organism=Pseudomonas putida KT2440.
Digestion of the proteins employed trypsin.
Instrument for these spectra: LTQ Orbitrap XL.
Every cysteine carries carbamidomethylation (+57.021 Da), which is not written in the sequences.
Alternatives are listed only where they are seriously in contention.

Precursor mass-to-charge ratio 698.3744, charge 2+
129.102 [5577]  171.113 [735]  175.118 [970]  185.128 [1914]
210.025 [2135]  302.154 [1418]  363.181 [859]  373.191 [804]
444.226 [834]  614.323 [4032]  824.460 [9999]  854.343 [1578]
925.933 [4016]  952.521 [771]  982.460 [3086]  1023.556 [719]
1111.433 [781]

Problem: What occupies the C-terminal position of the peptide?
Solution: Arginine, R.

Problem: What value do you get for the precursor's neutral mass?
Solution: Take the m/z, subtract 1.00728, multiply what remains by 2, and you get 1394.734 Da.

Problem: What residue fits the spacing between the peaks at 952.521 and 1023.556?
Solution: Peak-to-peak difference 71.035; matches alanine (A), residue mass 71.037.

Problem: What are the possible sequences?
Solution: AVMAAQPIPGPTSR
Posterior probability: 0.99

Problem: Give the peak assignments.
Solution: y8 = 824.460, y6 = 614.323, b3 = 302.154, y1 = 175.118, b5 = 444.226, b4 = 373.191, y9 = 952.521, b2 = 171.113, y10 = 1023.556